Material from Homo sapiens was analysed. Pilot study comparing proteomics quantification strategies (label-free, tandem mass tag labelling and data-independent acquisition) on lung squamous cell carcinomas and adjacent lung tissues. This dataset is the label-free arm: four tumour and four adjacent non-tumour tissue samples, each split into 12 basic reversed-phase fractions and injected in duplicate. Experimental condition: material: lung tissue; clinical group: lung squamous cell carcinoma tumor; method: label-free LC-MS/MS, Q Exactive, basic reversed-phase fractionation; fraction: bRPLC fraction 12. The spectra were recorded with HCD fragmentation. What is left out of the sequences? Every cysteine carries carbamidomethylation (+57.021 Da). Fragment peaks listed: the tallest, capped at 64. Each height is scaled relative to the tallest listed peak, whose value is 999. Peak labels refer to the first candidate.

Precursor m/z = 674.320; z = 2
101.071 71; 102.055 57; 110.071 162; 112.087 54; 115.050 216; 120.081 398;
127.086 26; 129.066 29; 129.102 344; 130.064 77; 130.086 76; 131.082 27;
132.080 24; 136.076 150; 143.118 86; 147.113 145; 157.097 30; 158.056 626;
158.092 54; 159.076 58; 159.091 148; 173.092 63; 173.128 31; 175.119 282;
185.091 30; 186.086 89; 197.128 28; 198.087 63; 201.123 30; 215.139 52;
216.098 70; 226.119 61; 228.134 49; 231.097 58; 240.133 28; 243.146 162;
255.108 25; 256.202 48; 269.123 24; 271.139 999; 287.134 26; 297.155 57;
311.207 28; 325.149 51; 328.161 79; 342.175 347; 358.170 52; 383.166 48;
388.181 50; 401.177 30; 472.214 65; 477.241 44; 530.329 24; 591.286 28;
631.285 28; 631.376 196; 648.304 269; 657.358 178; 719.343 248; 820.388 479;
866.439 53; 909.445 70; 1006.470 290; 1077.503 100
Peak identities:
- 271.139: b2
- 158.056: b1
- 820.388: y8
- 342.175: b3
- 1006.470: y9
- 175.119: y1
- 648.304: y6
- 719.343: y7
- 243.146: a2
- 159.091: imm W
- 1077.503: y10
- 101.071: AG-CO internal
- 216.098: NT internal
- 198.087: NT-H2O internal
- 173.092: TA internal
- 112.087: imm R-NH3
- 158.092: y1-NH3
- 325.149: b3-NH3
- 477.241: y4
- 129.066: AG internal
- 591.286: y5
- 631.285: y6-NH3
Proposed peptide: [Carbamyl]-NLAWTAGNSNTR (prob. 90%)
PTMs: carbamylation on the N-terminus
Theoretical neutral mass: 1346.6327 Da
Share of listed intensity explained: 57%
Backbone bonds with an ion: 9 of 11
Protein: Non-selective voltage-gated ion channel VDAC1 (VDAC1, P21796)
Protein positions: 207-218
Taxon: Homo sapiens
Residues the ladder does not order: S9-T11